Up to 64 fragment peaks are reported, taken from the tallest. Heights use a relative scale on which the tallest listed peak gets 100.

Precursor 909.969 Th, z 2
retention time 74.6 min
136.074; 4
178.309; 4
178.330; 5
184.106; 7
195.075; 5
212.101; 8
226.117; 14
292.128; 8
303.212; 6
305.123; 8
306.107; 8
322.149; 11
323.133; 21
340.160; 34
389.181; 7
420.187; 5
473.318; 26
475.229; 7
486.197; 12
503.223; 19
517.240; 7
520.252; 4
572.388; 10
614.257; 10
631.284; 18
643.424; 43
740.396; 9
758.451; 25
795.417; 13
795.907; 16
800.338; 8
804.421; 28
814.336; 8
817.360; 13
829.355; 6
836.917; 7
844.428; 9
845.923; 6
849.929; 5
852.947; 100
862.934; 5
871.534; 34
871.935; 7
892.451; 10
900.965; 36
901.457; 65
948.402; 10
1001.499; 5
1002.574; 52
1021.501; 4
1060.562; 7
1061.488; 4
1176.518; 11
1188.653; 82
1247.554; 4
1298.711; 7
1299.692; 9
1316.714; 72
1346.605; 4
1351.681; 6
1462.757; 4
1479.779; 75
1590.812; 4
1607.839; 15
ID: NPQYQWMLDAVGLRK (confidence 99%)
Chemical formula: C82H127N23O22S | Calculated mass: 1817.9247 Da | Intensity explained: 91% | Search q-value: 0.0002 | Residues whose order the peaks leave open: G12-L13
Peak identities:
852.947  y_14++
1188.653  y_10
1479.779  y_12
1316.714  y_11
901.457  parent-NH3++
1002.574  y_9
643.424  y_6
900.965  parent-H2O++
340.160  b_3
871.534  y_8
804.421  y_13++
473.318  y_4
758.451  y_7
323.133  b_3-NH3
503.223  b_4
631.284  b_5
795.907  y_13-NH3++
1607.839  y_13
226.117  int(PQ)
817.360  b_6
795.417  y_13-H2O++
486.197  b_4-NH3
1176.518  b_9
322.149  b_3-H2O
614.257  b_5-NH3
572.388  y_5
948.402  b_7
1299.692  y_11-NH3
844.428  y_14-NH3++
740.396  y_12++
292.128  int(QY)
800.338  b_6-NH3
212.101  b_2
517.240  int(PQYQ)
475.229  a_4
184.106  a_2
836.917  b_14++
389.181  int(PQY)
1298.711  y_11-H2O
303.212  y_2
195.075  b_2-NH3
420.187  int(QYQ)
1061.488  b_8
1462.757  y_12-NH3
1590.812  y_13-NH3
136.074  imm(Y)
1247.554  b_10

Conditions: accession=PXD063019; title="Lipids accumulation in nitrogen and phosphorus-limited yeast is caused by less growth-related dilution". Organisms in this study: Yarrowia lipolytica and Rhodotorula toruloides. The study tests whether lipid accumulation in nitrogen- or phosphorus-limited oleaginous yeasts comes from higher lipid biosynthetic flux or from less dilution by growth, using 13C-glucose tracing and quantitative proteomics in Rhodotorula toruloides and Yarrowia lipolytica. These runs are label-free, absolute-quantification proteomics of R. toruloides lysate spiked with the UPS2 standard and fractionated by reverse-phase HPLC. The sample: strain: IFO0880; material: cells; method: label-free data-dependent acquisition, Orbitrap Fusion Lumos. Digestion enzyme: trypsin. The fragmentation method was HCD.